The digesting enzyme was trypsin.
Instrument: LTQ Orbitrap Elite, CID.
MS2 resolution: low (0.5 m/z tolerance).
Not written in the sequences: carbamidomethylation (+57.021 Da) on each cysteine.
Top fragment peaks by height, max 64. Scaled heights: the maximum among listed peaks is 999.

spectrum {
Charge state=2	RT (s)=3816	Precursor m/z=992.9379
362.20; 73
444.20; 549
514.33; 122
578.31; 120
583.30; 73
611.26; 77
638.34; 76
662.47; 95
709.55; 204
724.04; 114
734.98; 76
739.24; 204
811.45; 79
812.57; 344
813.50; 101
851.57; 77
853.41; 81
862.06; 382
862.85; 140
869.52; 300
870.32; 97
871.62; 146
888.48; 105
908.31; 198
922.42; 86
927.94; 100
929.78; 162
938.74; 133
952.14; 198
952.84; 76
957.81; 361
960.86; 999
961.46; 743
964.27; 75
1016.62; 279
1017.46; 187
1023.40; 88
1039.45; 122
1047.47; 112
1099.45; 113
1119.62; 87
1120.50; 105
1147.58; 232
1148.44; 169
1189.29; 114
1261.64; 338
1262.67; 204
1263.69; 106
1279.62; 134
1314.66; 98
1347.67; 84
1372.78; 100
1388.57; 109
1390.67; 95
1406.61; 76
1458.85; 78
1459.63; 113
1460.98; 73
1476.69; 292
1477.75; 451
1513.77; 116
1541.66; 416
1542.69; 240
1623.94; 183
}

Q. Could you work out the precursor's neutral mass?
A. Take the m/z, subtract 1.00728, multiply what remains by 2, and you get 1983.861 Da.

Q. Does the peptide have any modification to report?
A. Yes, namely oxidation on M1.

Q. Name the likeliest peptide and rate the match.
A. M[Oxidation]DVFSQNMFCAGHPSLK
Estimated confidence: 0.99

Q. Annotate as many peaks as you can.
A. y4 = 444.20; b13 = 1541.66; y15++ = 862.06; y14++ = 812.57; y11 = 1261.64; y8 = 869.52; y13 = 1476.69; y9 = 1016.62; b13 iso1 = 1542.69; y10 = 1147.58; y7 = 709.55; y11 iso1 = 1262.67; y9 iso1 = 1017.46; y14 = 1623.94; y10 iso1 = 1148.44; b5-H2O = 578.31; b9-NH3 = 1099.45; y8 iso1 = 870.32; b11 = 1347.67; y13-H2O = 1458.85; y8-H2O = 851.57; y6 = 638.34; b3 = 362.20

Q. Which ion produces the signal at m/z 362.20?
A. m/z 362.20 represents b3, namely the first 3 residues (MDV), charge 1+.